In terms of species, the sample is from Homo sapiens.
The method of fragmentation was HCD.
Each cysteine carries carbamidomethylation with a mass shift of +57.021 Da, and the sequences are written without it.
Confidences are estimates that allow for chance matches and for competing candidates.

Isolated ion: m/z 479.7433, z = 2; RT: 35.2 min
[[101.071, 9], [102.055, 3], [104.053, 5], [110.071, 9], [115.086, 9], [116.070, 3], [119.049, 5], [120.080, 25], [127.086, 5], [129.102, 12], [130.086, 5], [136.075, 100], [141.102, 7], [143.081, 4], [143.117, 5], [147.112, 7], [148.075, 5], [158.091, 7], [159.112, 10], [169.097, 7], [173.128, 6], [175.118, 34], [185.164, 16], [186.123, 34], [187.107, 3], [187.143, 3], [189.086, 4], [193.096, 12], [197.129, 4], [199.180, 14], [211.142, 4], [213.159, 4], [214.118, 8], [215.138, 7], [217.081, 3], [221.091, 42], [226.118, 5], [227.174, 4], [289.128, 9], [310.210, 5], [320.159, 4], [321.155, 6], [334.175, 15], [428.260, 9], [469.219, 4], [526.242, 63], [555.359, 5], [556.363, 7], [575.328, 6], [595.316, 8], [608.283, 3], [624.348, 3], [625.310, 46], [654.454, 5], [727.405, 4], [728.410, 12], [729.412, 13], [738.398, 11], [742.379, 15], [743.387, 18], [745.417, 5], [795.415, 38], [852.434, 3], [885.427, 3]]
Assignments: 136.075 [imm. Y] | 526.242 [y4] | 625.310 [y5] | 221.091 [b2] | 795.415 [y7] | 175.118 [y1] | 185.164 [internal-LV-CO] | 334.175 [b3] | 193.096 [a2] | 738.398 [y6] | 289.128 [y2-NH3] | 158.091 [y1-NH3] | 104.053 [imm. M] | 213.159 [internal-LV] | 469.219 [y3] | 320.159 [internal-VGY] | 608.283 [y5-NH3]
Matches:
1. YGLVGYMR (confidence 99%)
PTMs: none; Formula: C44H67N11O11S; Calculated mass: 957.4742 Da; Cleavages seen: 6 of 7; From protein: NEDD8-activating enzyme E1 regulatory subunit (NAE1, Q13564); Species: Homo sapiens; Measured neutral mass: 957.472 Da; Stretches of unproven order: Y6-M7